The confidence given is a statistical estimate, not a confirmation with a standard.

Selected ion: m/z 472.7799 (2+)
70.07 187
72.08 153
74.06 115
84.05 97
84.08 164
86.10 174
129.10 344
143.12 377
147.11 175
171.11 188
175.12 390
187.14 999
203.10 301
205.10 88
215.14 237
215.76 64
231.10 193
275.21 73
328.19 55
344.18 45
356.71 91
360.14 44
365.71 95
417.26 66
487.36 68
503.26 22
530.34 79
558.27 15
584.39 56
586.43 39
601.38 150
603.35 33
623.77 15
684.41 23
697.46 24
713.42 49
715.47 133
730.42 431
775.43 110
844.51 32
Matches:
- TIEALKNR, 99%
Modifications: none; Calculated monoisotopic mass: 943.5451 Da; Precursor mass error: +0.2 ppm; Backbone bonds with an ion: 5 of 7; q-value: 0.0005; Neutral mass: 943.545 Da; Order not fixed by the main ion series: T1-I2, K6-N7
Marked peaks: 74.06 [a1]; 84.05 [immonium E-H2O]; 84.08 [immonium K-NH3]; 86.10 [immonium L/I]; 175.12 [y1]; 187.14 [a2]; 215.14 [b2]; 344.18 [b3]; 356.71 [y6-H2O^2]; 365.71 [y6^2]; 417.26 [y3]; 530.34 [y4]; 601.38 [y5]; 730.42 [y6]

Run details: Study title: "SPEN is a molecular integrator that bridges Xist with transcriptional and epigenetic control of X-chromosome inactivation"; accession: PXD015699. Taxonomy: Mus musculus. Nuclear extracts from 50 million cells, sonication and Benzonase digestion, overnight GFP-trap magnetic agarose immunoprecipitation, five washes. Recorded for this sample: material: nuclear extract; extract: GFP-trap immunoprecipitate. For digestion, trypsin was used. Data were collected with HCD fragmentation on Q Exactive HF-X.